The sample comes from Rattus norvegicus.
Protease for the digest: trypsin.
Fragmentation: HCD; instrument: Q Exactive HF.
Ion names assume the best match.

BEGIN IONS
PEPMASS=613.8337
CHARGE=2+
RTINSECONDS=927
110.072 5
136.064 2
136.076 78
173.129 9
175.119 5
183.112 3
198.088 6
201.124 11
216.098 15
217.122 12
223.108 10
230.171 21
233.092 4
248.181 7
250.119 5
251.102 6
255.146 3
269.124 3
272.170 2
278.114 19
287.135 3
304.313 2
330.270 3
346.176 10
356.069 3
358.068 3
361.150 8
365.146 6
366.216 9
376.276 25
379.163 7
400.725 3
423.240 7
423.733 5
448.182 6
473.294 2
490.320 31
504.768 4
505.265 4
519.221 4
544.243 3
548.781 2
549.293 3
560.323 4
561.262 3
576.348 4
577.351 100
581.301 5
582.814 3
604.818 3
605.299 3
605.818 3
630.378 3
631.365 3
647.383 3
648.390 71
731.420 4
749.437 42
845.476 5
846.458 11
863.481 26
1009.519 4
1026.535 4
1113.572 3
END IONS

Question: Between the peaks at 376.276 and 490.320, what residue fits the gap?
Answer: The observed gap, 114.044, agrees with the residue mass of asparagine (N), 114.043.

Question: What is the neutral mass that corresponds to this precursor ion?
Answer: In daltons, 1225.653, from (m/z − 1.00728) × 2.

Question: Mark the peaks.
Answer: imm Y (136.076) | a2 (173.129) | b2-H2O (183.112) | int NT-H2O (198.088) | b2 (201.124) | int NT (216.098) | int SY-CO (223.108) | cleaved tag (230.171) | int SY-H2O (233.092) | int YN-CO (250.119) | int SY (251.102) | int NTA-H2O (269.124) | int YN (278.114) | int NTA (287.135) | b3-H2O (346.176) | int YNT-H2O (361.150) | int SYN (365.146) | y5-H2O^2 (366.216) | y1 (376.276) | int YNT (379.163) | y6-H2O^2 (423.240) | y6-NH3^2 (423.733) | y2-NH3 (473.294) | y2 (490.320) | y7-H2O^2 (504.768) | y7-NH3^2 (505.265) | y8-NH3^2 (548.781) | y3-NH3 (560.323) | b5-H2O (561.262) | y3 (577.351) | y4-H2O (630.378) | y4-NH3 (631.365) | y4 (648.390) | y5-H2O (731.420) | y5 (749.437) | y6-H2O (845.476) | y6-NH3 (846.458) | y6 (863.481) | y7-NH3 (1009.519) | y7 (1026.535) | y8 (1113.572)

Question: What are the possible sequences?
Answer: LSYNTASNK(tmt)
Estimated probability: 99%